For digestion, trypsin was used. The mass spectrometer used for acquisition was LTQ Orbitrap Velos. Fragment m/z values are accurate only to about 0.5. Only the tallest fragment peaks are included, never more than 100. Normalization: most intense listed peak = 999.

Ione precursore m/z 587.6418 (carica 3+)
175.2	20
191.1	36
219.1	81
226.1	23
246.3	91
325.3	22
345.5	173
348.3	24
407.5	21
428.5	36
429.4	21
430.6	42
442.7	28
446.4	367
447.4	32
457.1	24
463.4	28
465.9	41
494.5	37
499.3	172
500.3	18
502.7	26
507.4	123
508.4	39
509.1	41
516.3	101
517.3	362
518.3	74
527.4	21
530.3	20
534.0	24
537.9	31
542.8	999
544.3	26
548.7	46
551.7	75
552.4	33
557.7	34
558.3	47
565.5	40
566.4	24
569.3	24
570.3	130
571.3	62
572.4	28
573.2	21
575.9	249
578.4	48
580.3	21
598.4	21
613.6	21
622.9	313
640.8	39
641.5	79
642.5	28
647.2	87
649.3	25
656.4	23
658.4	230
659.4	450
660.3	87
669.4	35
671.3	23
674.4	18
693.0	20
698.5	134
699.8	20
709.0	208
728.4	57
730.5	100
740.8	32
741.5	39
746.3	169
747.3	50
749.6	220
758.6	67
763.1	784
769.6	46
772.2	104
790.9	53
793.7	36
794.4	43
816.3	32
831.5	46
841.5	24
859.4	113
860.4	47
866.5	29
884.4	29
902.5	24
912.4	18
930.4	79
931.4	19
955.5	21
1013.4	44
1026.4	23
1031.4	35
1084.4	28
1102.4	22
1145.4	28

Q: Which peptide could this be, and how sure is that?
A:
1. SMEDIAVIATAAAATVAR - good, 90%

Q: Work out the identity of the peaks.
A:
175.2 → y1
246.3 → y2
345.5 → y3
446.4 → y4
517.3 → y5
659.4 → y7
730.5 → y8
902.5 → y10
772.2 → y16++
219.1 → b2
647.2 → b6
746.3 → b7
859.4 → b8
930.4 → b9
1031.4 → b10
516.3 → b10++
1102.4 → b11
622.9 → b13++
658.4 → b14++
709.0 → b15++
570.3 → y6-H2O
698.5 → y15-H2O++
763.1 → y16-H2O++
728.4 → b7-H2O
507.4 → b10-H2O++
542.8 → b11-H2O++
749.6 → b16-H2O++
191.1 → a2
499.3 → y5-H2O or y11-H2O++
447.4 → y4 iso1
518.3 → y5 iso1
660.3 → y7 iso1
747.3 → b7 iso1
860.4 → b8 iso1
931.4 → b9 iso1

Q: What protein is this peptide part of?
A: Uncharacterized protein (BEMITA_LOCUS11877, A0A9P0AK02), residues 73 to 90.

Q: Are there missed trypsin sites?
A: Missed cleavages: none.